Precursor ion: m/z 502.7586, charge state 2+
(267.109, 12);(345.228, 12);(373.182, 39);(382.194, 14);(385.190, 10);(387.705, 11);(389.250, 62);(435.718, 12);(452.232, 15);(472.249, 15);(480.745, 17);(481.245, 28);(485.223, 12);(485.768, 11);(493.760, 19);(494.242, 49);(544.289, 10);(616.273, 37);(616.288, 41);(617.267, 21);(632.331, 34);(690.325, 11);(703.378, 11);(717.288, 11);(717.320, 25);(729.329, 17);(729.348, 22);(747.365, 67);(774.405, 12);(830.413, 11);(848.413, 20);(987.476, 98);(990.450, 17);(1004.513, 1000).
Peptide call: TRDQDTLR [very strong]
Mods: none; Elemental formula: C39H69N15O16; Monoisotopic mass: 1003.5047 Da; Precursor error: -2.0 ppm; Measured neutral mass: 1003.503 Da
What each peak is: 373.18 is b3; 389.25 is y3; 452.23 is y7 2+; 493.76 is prec-H2O 2+; 494.24 is prec-NH3 2+; 616.27 is b5; 632.33 is y5; 717.32 is b6; 729.35 is y6-H2O; 747.37 is y6; 830.41 is b7; 1004.51 is prec

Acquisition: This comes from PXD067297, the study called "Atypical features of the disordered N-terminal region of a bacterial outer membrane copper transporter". The sample was prepared from Caulobacter vibrioides NA1000. Sample conditions: strain: NA1000; medium: PYE. The protease here was trypsin. The instrument used was timsTOF Pro.